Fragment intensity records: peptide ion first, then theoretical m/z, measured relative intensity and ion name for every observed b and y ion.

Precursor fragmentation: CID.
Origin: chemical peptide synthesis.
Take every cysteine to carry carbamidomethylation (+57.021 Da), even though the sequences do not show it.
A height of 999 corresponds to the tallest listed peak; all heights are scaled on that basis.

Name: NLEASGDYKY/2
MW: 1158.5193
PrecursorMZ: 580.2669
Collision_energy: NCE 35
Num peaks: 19
182.0812 166 y1
228.1343 424 b2
310.1761 166 y2
357.1768 303 b3
428.2140 166 b4
466.7034 45 y8 2+
473.2395 151 y3
489.7300 439 b9 2+
515.2460 151 b5
523.2455 106 y9 2+
572.2675 318 b6
588.2664 30 y4
645.2878 227 y5
687.2944 106 b7
732.3199 348 y6
803.3570 681 y7
850.3577 288 b8
932.3996 999 y8
978.4527 560 b9

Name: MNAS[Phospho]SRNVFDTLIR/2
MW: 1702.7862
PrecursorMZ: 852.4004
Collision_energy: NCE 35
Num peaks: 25
288.2030 20 y2
401.2871 20 y3
484.1262 40 b4
502.3347 999 y4
544.2231 20 b9 2+
567.3250 60 y9 2+
601.7366 50 b10 2+
610.8409 739 y10 2+
617.3617 50 y5
652.2605 20 b11 2+
694.3401 110 y11 2+
708.8025 20 b12 2+
727.2593 60 b6
729.8586 60 y12 2+
764.4301 100 y6
765.3445 60 b13 2+
786.8801 80 y13 2+
841.3022 20 b7
863.4985 40 y7
940.3707 40 b8
977.5414 110 y8
1087.4391 30 b9
1202.4659 290 b10
1220.6746 40 y10
1529.6818 50 b13

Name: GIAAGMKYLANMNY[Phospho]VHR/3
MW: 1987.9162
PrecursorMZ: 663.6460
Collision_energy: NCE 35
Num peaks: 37
242.1499 110 b3
312.1779 80 y2
313.1870 60 b4
327.6416 20 y4 2+
370.2085 30 b5
384.6631 70 y5 2+
411.2463 160 y3
450.1833 180 y6 2+
453.2493 20 b9 2+
488.7679 30 b10 2+
501.2490 50 b6
507.2048 210 y7 2+
542.7233 170 y8 2+
545.7893 80 b11 2+
599.2654 70 y9 2+
611.3096 110 b12 2+
629.3439 40 b7
654.2759 300 y4
680.7971 70 y10 2+
744.8445 110 y11 2+
768.3188 470 y5
789.8459 80 b14 2+
792.4073 90 b8
810.3647 130 y12 2+
839.3801 579 b15 2+
874.3940 450 y14 2+
899.3594 160 y6
905.4913 90 b9
907.9095 60 b16 2+
909.9126 999 y15 2+
976.5284 130 b10
1013.4023 90 y7
1084.4393 50 y8
1090.5714 90 b11
1197.5234 20 y9
1221.6118 20 b12
1360.5868 20 y10

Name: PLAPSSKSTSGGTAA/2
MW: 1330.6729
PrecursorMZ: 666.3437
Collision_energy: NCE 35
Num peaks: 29
211.1441 120 b2
282.1812 390 b3
319.1612 10 y4
379.2340 30 b4
433.7143 20 y10 2+
463.2147 50 y6
466.2660 40 b5
478.7560 10 b10 2+
507.2667 20 b11 2+
525.7567 160 y12 2+
553.2980 80 b6
561.2753 360 y13 2+
564.2624 40 y7
586.3013 180 b13 2+
617.8173 230 y14 2+
621.8199 390 b14 2+
651.2944 180 y8
681.3930 30 b7
768.4250 10 b8
779.3893 20 y9
866.4214 30 y10
869.4727 70 b9
953.4534 80 y11
956.5048 50 b10
1013.5262 20 b11
1050.5062 999 y12
1070.5476 20 b12
1121.5433 360 y13
1234.6273 20 y14